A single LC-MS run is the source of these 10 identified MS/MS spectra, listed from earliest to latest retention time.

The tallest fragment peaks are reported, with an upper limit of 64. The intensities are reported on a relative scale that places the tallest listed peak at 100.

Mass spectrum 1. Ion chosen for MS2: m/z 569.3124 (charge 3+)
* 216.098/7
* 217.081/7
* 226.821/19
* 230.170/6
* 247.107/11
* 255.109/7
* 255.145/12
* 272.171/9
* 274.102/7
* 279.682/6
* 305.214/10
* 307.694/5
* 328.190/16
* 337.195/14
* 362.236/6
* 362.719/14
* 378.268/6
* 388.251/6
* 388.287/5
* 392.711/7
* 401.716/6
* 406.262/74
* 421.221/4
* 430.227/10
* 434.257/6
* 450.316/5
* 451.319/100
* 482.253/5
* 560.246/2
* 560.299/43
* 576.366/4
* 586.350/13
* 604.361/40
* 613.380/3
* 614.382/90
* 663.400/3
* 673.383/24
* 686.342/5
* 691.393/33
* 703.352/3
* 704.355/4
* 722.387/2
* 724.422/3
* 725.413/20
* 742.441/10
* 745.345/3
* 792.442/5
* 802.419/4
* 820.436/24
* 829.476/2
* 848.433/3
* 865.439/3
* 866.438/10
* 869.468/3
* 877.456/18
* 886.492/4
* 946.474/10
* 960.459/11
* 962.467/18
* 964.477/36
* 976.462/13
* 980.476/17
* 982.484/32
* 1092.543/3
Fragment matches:
| m/z | ion |
|---|---|
| 451.319 | y1+ |
| 614.382 | y2+ |
| 307.694 | y2++ |
| 742.441 | y3+ |
| 829.476 | y4+ |
| 886.492 | y5+ |
| 406.262 | b1+ |
| 604.361 | b3+ |
| 691.393 | b4+ |
| 820.436 | b5+ |
| 877.456 | b6+ |
| 1092.543 | b8+ |
| 725.413 | y3-NH3+ |
| 869.468 | y5-NH3+ |
| 586.350 | b3-H2O+ |
| 673.383 | b4-H2O+ |
| 802.419 | b5-H2O+ |
| 946.474 | b7-H2O+ |
| 378.268 | a1+ |
| 576.366 | a3+ |
| 663.400 | a4+ |
| 792.442 | a5+ |
| 216.098 | internal SQ |
| 217.081 | internal SE |
| 274.102 | internal SEG |
| 305.214 | cleaved tag |
Suggested sequence: (tmtpro)-TPTSEGSQYK(tmtpro)
Probability correct: 99%
Error: -1.5 ppm | Explained intensity: 58% | Residues whose order the peaks leave open: P2-T3

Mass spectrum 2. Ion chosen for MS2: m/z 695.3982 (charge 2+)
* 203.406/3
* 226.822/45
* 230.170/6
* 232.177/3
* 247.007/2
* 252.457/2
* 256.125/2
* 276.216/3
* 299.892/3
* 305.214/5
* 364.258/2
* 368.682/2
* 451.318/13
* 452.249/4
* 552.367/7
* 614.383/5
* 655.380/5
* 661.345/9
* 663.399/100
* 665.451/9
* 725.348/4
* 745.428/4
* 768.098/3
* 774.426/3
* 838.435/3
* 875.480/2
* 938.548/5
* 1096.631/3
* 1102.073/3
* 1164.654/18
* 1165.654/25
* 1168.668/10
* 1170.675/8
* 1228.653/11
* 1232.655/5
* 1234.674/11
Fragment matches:
| m/z | ion |
|---|---|
| 451.318 | y1+ |
| 552.367 | y2+ |
| 665.451 | y3+ |
| 938.548 | y6+ |
| 452.249 | b1+ |
| 725.348 | b4+ |
| 838.435 | b5+ |
| 661.345 | b4-CH4SO+ |
| 774.426 | b5-CH4SO+ |
| 875.480 | b6-CH4SO+ |
| 663.399 | precursor-CH4SO++ |
| 305.214 | cleaved tag |
Suggested sequence: (tmtpro)-M(ox)GTDITK(tmtpro)
Probability correct: 90%
Error: -0.9 ppm | Explained intensity: 47% | Residues whose order the peaks leave open: G2-D4

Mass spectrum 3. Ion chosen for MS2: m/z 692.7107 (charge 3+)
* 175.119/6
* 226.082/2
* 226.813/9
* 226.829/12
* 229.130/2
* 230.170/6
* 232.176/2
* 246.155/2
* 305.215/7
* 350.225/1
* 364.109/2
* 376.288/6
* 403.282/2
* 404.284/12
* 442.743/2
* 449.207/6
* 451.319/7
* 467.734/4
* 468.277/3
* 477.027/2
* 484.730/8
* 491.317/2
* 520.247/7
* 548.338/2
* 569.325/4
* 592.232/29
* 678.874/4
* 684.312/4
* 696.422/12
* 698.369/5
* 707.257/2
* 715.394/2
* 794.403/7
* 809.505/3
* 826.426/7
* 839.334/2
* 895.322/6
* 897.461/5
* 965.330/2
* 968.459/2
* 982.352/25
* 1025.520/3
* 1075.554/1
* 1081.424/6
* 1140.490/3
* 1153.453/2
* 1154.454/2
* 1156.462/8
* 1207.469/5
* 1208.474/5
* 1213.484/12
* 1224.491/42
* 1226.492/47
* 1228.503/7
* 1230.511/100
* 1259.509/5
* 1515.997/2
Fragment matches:
| m/z | ion |
|---|---|
| 451.319 | y1+ |
| 696.422 | y4+ |
| 809.505 | y5+ |
| 468.277 | b1+ |
| 569.325 | b2+ |
| 698.369 | b3+ |
| 826.426 | b4+ |
| 897.461 | b5+ |
| 1025.520 | b6+ |
| 305.215 | cleaved tag |
Suggested sequence: (tmtpro)-YTEQAQNQIGSTK(tmtpro)
Probability correct: 90%
Error: -2.0 ppm | Explained intensity: 11% | Residues whose order the peaks leave open: N7-Q8, G10-T12

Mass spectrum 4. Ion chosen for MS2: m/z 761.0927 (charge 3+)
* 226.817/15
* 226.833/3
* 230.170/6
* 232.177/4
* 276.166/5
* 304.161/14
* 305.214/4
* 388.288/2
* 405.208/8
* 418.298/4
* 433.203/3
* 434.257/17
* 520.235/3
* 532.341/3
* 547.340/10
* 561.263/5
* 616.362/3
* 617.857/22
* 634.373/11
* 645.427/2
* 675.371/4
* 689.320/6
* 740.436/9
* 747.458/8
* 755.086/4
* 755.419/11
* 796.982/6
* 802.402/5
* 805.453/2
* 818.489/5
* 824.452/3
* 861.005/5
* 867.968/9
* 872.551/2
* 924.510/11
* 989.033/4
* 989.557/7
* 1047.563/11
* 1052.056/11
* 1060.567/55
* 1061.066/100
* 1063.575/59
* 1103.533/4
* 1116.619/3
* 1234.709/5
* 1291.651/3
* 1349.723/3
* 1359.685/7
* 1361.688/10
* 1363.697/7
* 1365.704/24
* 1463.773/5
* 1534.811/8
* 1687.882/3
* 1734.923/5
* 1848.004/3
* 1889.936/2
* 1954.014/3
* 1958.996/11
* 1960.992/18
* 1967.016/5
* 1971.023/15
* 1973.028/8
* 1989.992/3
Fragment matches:
| m/z | ion |
|---|---|
| 304.161 | y2+ |
| 433.203 | y3+ |
| 561.263 | y4+ |
| 689.320 | y5+ |
| 802.402 | y6+ |
| 1234.709 | y7+ |
| 617.857 | y7++ |
| 1349.723 | y8+ |
| 675.371 | y8++ |
| 1463.773 | y9+ |
| 1534.811 | y10+ |
| 824.452 | y11++ |
| 1734.923 | y12+ |
| 867.968 | y12++ |
| 1848.004 | y13+ |
| 924.510 | y13++ |
| 434.257 | b1+ |
| 547.340 | b2+ |
| 634.373 | b3+ |
| 747.458 | b4+ |
| 818.489 | b5+ |
| 1047.563 | b7+ |
| 740.436 | b8++ |
| 796.982 | b9++ |
| 861.005 | b10++ |
| 989.557 | b12++ |
| 616.362 | b3-H2O+ |
| 755.086 | precursor-H2O+++ |
| 755.419 | precursor-NH3+++ |
| 305.214 | cleaved tag |
Suggested sequence: (tmtpro)-EISIANDK(tmtpro)LQQEER
Probability correct: 99%
Error: -0.3 ppm | Explained intensity: 35% | Residues whose order the peaks leave open: E13-R14
Looks chimeric with: (tmtpro)-LNLQVEDETR, charge 2, m/z 760.91; its peaks: y2+ 276.166, y3+ 405.208, y4+ 520.235, b2+ 532.341, b3+ 645.427, b5+ 872.551, y9+ 1103.533, b7+ 1116.619

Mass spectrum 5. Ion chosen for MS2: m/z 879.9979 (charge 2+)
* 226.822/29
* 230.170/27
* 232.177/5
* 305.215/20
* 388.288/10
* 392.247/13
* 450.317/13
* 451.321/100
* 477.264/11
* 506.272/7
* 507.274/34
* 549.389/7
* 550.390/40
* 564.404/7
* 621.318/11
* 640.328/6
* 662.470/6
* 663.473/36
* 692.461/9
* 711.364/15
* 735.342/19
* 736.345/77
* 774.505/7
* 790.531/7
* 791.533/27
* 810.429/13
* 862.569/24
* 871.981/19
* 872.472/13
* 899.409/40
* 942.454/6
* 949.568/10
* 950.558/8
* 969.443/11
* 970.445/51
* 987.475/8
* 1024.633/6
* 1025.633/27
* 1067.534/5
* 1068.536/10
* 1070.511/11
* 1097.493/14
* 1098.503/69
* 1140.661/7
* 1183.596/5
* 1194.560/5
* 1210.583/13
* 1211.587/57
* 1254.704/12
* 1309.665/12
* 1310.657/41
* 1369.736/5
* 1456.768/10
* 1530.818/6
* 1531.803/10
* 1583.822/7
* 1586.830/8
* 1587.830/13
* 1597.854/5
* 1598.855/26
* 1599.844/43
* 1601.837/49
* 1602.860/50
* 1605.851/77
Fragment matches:
| m/z | ion |
|---|---|
| 451.321 | y1+ |
| 564.404 | y2+ |
| 692.461 | y3+ |
| 949.568 | y6+ |
| 477.264 | b2+ |
| 640.328 | b3+ |
| 711.364 | b4+ |
| 810.429 | b5+ |
| 1067.534 | b8+ |
| 305.215 | cleaved tag |
Suggested sequence: (tmtpro)-GDYAVAADQLK(tmtpro)
Probability correct: 90%
Error: +0.2 ppm | Explained intensity: 15% | Residues whose order the peaks leave open: G1-D2, A6-D8
Looks chimeric with: (tmtpro)-SDNDYAQLVK(tmtpro), charge 2, m/z 880.99; its peaks: b2+ 507.274, y2+ 550.390, b3+ 621.318, y3+ 663.473, b4+ 736.345, y4+ 791.533, y5+ 862.569, b5+ 899.409, b6+ 970.445, y6+ 1025.633, b7+ 1098.503, y7+ 1140.661, b8+ 1211.587, y8+ 1254.704, b9+ 1310.657, y9+ 1369.736

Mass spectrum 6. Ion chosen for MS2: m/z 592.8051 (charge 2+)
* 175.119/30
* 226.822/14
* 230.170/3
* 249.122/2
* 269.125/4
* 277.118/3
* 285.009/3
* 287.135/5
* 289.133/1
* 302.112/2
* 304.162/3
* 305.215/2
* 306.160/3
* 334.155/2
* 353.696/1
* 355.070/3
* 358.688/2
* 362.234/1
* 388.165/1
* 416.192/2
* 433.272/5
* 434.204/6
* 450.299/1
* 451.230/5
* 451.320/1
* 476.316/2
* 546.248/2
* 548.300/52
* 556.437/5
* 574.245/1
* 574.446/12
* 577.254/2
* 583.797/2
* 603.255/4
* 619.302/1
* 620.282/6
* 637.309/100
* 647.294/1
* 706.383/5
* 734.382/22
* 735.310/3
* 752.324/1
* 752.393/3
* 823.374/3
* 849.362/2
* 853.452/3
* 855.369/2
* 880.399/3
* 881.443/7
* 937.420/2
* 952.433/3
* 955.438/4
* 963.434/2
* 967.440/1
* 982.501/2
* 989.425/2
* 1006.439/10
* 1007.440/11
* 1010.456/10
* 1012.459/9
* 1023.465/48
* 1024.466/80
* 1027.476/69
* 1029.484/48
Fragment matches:
| m/z | ion |
|---|---|
| 175.119 | y1+ |
| 304.162 | y2+ |
| 451.230 | y3+ |
| 637.309 | y4+ |
| 823.374 | y6+ |
| 362.234 | b1+ |
| 433.272 | b2+ |
| 548.300 | b3+ |
| 734.382 | b4+ |
| 881.443 | b5+ |
| 287.135 | y2-NH3+ |
| 434.204 | y3-NH3+ |
| 619.302 | y4-H2O+ |
| 620.282 | y4-NH3+ |
| 735.310 | y5-NH3+ |
| 706.383 | a4+ |
| 853.452 | a5+ |
| 583.797 | precursor-H2O++ |
| 305.215 | cleaved tag |
Suggested sequence: (tmtpro)-GADWFER
Probability correct: 99%
Error: +0.8 ppm | Explained intensity: 40% | Residues whose order the peaks leave open: none

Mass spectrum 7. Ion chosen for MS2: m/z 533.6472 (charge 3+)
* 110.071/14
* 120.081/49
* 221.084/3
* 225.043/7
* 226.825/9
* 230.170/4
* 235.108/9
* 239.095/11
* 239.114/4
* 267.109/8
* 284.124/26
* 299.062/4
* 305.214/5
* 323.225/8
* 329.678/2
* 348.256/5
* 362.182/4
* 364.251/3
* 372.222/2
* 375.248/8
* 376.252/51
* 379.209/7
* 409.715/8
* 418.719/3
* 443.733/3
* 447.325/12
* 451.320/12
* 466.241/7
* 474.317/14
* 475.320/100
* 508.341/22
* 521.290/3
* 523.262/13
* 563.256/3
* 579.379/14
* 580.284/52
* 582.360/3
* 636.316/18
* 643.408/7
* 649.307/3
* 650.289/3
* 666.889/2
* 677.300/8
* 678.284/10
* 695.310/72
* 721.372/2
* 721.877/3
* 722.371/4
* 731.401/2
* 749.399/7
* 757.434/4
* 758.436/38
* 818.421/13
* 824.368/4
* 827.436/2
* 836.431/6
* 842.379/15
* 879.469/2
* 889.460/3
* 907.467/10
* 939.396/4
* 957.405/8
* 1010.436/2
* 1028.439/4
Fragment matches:
| m/z | ion |
|---|---|
| 451.320 | y1+ |
| 508.341 | y2+ |
| 579.379 | y3+ |
| 521.290 | b2+ |
| 636.316 | b3+ |
| 749.399 | b4+ |
| 836.431 | b5+ |
| 907.467 | b6+ |
| 818.421 | b5-H2O+ |
| 889.460 | b6-H2O+ |
| 364.251 | a1+ |
| 879.469 | a6+ |
| 305.214 | cleaved tag |
Suggested sequence: (tmtpro)-SEDISALAGK(tmtpro)
Probability correct: 90%
Error: +1.6 ppm | Explained intensity: 15% | Residues whose order the peaks leave open: S1-E2

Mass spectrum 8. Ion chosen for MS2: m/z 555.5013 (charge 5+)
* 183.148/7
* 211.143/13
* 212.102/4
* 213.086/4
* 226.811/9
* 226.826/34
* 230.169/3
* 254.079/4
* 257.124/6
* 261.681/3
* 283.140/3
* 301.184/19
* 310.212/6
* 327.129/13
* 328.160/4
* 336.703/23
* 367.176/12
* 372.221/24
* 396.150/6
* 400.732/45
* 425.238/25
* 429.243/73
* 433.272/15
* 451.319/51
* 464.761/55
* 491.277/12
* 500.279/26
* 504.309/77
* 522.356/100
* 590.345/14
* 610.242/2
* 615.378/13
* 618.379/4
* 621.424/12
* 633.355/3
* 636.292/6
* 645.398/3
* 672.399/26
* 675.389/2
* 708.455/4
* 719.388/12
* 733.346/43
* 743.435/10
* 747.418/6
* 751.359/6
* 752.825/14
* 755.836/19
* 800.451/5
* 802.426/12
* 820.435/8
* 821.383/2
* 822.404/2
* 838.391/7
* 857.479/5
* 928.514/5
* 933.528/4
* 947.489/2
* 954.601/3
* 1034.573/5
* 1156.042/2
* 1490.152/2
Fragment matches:
| m/z | ion |
|---|---|
| 451.319 | y1+ |
| 522.356 | y2+ |
| 261.681 | y2++ |
| 621.424 | y3+ |
| 708.455 | y4+ |
| 1034.573 | y7+ |
| 433.272 | b2+ |
| 504.309 | b3+ |
| 672.399 | b5+ |
| 743.435 | b6+ |
| 800.451 | b7+ |
| 857.479 | b8+ |
| 928.514 | b9+ |
| 257.124 | internal AAGG |
| 310.212 | internal PLV |
| 327.129 | internal DPN |
| 425.238 | internal PLVD |
Suggested sequence: (tmtpro)-GAAPAAGGAAAGGMPLVDPNDSVAK(tmtpro)
Probability correct: 99%
Error: -0.9 ppm | Explained intensity: 39% | Residues whose order the peaks leave open: G1-A2, P4-A5, A10-D18, P19-D21
Looks chimeric with: (tmtpro)-DAVETLPMMAQR, charge 3, m/z 555.96; its peaks: b2+ 491.277, b3+ 590.345, y5+ 636.292, b4+ 719.388, y6+ 733.346, b5+ 820.435

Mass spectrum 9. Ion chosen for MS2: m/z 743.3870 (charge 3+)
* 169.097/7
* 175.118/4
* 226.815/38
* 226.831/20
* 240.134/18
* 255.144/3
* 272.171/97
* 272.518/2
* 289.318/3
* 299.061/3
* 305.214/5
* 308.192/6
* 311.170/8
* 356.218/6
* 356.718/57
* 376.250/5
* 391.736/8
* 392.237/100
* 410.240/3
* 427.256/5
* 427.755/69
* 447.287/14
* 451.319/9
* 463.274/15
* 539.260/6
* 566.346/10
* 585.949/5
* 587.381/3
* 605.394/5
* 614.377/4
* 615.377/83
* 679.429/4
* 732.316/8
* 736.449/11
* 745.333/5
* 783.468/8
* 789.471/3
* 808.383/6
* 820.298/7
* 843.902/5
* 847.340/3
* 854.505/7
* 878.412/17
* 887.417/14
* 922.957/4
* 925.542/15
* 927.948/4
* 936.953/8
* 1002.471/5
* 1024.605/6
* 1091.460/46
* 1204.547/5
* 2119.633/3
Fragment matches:
| m/z | ion |
|---|---|
| 175.118 | y1+ |
| 272.171 | y2+ |
| 732.316 | y6+ |
| 847.340 | y7+ |
| 1091.460 | y9+ |
| 1204.547 | y10+ |
| 376.250 | b1+ |
| 447.287 | b2+ |
| 615.377 | b4+ |
| 783.468 | b6+ |
| 854.505 | b7+ |
| 925.542 | b8+ |
| 1024.605 | b9+ |
| 255.144 | y2-NH3+ |
| 587.381 | a4+ |
| 240.134 | internal APA |
| 311.170 | internal APAA |
| 410.240 | internal PAAAV |
| 305.214 | cleaved tag |
Suggested sequence: (tmtpro)-AAPAPAAAVIPFDTDEDPR
Probability correct: 99%
Error: -2.4 ppm | Explained intensity: 42% | Residues whose order the peaks leave open: P3-A4, P5-A6, P11-F12, T14-D17

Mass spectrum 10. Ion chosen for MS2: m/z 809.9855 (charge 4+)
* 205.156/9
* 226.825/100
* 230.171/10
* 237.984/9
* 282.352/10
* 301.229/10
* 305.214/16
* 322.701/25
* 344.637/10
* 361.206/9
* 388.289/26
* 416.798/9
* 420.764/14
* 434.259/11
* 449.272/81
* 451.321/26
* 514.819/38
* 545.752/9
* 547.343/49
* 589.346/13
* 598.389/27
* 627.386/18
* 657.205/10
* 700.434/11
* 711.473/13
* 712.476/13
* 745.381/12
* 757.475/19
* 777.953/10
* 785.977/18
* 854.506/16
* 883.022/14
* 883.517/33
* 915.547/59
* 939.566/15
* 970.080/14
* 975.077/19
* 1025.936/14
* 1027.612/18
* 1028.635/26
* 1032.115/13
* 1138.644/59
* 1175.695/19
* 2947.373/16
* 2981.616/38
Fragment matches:
| m/z | ion |
|---|---|
| 451.321 | y1+ |
| 598.389 | y2+ |
| 711.473 | y3+ |
| 1138.644 | y7+ |
| 785.977 | y8++ |
| 854.506 | y9++ |
| 883.022 | y10++ |
| 939.566 | y11++ |
| 975.077 | y12++ |
| 434.259 | b1+ |
| 547.343 | b2+ |
| 757.475 | b4+ |
| 915.547 | b6+ |
| 1028.635 | b7+ |
| 1175.695 | b8+ |
| 700.434 | b14+++ |
| 305.214 | cleaved tag |
Suggested sequence: (tmtpro)-ELPITGLFLAIGHK(tmtpro)PNTDLFK(tmtpro)
Probability correct: 99%
Error: -0.8 ppm | Explained intensity: 41% | Residues whose order the peaks leave open: P3-I4, T5-G6, P15-D18

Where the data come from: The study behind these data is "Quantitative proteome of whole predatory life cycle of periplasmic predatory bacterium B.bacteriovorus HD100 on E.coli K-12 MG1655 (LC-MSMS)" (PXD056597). Sample from Bdellovibrio bacteriovorus HD100. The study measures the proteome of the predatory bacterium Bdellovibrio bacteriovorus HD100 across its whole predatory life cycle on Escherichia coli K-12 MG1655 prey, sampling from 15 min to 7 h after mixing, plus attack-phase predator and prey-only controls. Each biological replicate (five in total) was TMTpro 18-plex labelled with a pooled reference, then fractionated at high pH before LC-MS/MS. Sample details: strain: HD100 and K-12 MG1655; material: cell pellet; genotype: wild type; medium: Ca/HEPES buffer. Proteolysis was carried out with trypsin. The instrument was Orbitrap Fusion Lumos.